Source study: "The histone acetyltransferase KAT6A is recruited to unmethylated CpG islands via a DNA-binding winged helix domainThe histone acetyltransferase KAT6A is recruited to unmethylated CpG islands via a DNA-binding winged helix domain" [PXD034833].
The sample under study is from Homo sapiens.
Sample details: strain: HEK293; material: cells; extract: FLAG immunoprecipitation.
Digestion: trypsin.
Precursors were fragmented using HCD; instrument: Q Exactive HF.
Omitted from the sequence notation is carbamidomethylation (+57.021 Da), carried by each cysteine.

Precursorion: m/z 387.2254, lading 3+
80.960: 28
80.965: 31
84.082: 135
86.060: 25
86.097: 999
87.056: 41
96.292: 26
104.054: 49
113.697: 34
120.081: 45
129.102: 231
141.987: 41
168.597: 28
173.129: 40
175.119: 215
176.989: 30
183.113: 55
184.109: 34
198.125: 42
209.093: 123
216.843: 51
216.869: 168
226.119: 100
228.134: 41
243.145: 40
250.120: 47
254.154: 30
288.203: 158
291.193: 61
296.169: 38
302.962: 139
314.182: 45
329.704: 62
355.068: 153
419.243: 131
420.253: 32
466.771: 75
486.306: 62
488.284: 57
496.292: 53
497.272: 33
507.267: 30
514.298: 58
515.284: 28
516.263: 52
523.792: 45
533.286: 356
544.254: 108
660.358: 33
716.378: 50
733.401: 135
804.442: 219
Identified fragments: 175.12 y1, 288.20 y2, 419.24 y3, 533.29 y4, 733.40 y6, 804.44 y7, 466.77 y8++, 523.79 y9++, 228.13 b2, 514.30 b5, 516.26 y4-NH3, 716.38 y6-NH3, 496.29 b5-H2O, 497.27 b5-NH3, 486.31 a5, 243.15 internal NK, 314.18 internal NKA, 84.08 Imm-K-NH3, 86.10 Imm-L/I, 87.06 Imm-N, 104.05 Imm-M
Proposed sequence: LNKASINMLR - confident, 99%
Chemical formula: C49H90N16O14S | Monoisotopic mass: 1158.6543 Da | Mass error: +0.0 ppm | Bond coverage: 9 of 9 | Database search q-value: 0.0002 | Protein's organism: Homo sapiens